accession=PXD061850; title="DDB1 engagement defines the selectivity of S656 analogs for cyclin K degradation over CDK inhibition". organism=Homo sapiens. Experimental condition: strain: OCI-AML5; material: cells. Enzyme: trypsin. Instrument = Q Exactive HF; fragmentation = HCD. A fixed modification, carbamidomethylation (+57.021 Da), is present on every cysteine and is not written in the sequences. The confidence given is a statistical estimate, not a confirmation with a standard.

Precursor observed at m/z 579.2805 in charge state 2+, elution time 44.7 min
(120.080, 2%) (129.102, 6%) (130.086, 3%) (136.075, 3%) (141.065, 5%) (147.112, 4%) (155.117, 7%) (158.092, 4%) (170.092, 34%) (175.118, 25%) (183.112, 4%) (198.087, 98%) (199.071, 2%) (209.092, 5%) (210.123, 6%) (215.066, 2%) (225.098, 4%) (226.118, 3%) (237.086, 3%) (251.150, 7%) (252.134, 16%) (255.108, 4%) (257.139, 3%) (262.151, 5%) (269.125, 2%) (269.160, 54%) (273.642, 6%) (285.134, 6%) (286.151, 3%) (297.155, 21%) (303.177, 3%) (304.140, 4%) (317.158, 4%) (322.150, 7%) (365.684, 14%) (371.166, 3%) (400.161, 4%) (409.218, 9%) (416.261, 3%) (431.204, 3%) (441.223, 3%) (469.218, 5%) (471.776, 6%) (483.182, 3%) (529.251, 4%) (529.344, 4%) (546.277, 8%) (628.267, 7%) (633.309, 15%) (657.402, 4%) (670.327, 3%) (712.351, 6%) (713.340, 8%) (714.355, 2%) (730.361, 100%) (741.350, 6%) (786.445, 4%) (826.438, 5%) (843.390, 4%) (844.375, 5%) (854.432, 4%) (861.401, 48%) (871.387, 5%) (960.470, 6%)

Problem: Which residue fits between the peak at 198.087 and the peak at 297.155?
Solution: The gap is 99.068, which matches valine (V), residue mass 99.068.

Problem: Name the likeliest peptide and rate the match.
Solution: (+26.02)-NGVMPSHFSR (prob. 90%)

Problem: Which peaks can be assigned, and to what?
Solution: Imm-F 120.080, b1 141.065, y1-NH3 158.092, a2 170.092, y1 175.118, b2 198.087, internal SH 225.098, internal HF-CO 257.139, y2 262.151, a3 269.160, internal HF 285.134, b3 297.155, internal PSH-H2O 304.140, y5^2 317.158, internal PSH 322.150, y6^2 365.684, y3 409.218, y7^2 431.204, internal PSHF 469.218, y4-NH3 529.251, y4 546.277, y5 633.309, y6-H2O 712.351, y6-NH3 713.340, y6 730.361, y7-H2O 843.390, y7-NH3 844.375, y7 861.401, y8 960.470